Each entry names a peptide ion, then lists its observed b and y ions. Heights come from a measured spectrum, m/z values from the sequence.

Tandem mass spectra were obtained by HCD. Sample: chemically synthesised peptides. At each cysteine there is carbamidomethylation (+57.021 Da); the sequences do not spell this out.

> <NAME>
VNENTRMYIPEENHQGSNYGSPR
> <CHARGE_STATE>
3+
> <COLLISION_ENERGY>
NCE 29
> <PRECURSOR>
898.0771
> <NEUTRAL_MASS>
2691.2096
mass/charge	RA	Ion
175.12	2	y1
214.12	5	b2
272.17	13	y2
359.20	4	y3
416.23	10	y4
483.23	4	y9^2
504.73	4	b8^2
551.75	37	y10^2
608.78	21	y11^2
673.30	14	y12^2
693.33	9	y6
714.35	9	b6
780.36	11	y7
786.35	96	y14^2
837.38	98	y8
842.89	11	y15^2
845.39	5	b7
864.39	33	b14^2
924.42	4	y16^2
928.42	41	b15^2
956.93	12	b16^2
965.44	55	y9
989.94	4	y17^2
1008.46	23	b8
1057.47	6	b18^2
1102.50	15	y10
1121.54	100	b9
1139.00	4	b19^2
1175.54	5	y20^2
1211.03	11	b21^2
1216.55	9	y11
1347.64	16	b11
1474.63	5	y13
1476.68	14	b12
1571.68	14	y14
1590.72	31	b13
//

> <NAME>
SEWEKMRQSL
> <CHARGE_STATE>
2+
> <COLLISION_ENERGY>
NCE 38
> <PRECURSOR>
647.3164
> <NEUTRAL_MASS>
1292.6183
mass/charge	RA	Ion
132.10	7	y1
217.08	29	b2
219.13	7	y2
347.19	2	y3
381.72	5	y6^2
403.16	11	b3
474.22	6	b7^2
503.29	26	y4
532.20	4	b4
538.25	4	b8^2
539.28	11	y8^2
581.77	2	b9^2
603.80	3	y9^2
634.33	64	y5
762.43	97	y6
791.34	2	b6
891.47	100	y7
947.44	7	b7
1077.55	63	y8
1206.59	2	y9
//

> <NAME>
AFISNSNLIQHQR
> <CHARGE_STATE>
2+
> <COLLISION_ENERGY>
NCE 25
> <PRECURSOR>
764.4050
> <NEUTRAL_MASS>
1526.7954
mass/charge	RA	Ion
175.12	23	y1
219.11	50	b2
303.18	29	y2
332.20	10	b3
440.24	37	y3
555.29	7	y9^2
568.30	69	y4
598.81	84	y10^2
655.35	85	y11^2
681.38	36	y5
728.89	11	y12^2
794.46	12	y6
847.43	12	b8
908.51	27	y7
960.51	8	b9
995.54	31	y8
1109.58	30	y9
1196.61	100	y10
1309.70	20	y11
1353.69	12	b12
//

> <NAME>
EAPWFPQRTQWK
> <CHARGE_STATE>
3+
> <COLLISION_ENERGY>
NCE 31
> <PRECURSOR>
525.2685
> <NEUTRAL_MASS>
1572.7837
mass/charge	RA	Ion
147.11	9	y1
201.09	13	b2
333.19	7	y2
359.70	1	y5^2
423.73	2	y6^2
461.25	1	y3
472.26	100	y7^2
545.79	89	y8^2
562.30	2	y4
638.83	50	y9^2
687.36	40	y10^2
718.40	2	y5
722.88	1	y11^2
846.46	2	y6
943.51	26	y7
1090.58	8	y8
1276.66	1	y9
//

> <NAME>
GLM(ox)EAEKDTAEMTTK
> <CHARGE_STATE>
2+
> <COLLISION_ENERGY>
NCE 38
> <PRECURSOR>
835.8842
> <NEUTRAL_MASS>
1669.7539
mass/charge	RA	Ion
147.11	76	y1
171.11	68	b2
248.16	100	y2
318.15	30	b3
349.21	82	y3
480.25	50	y4
609.29	44	y5
680.33	29	y6
781.38	30	y7
896.40	55	y8
1024.50	35	y9
1153.54	46	y10
1224.58	34	y11
//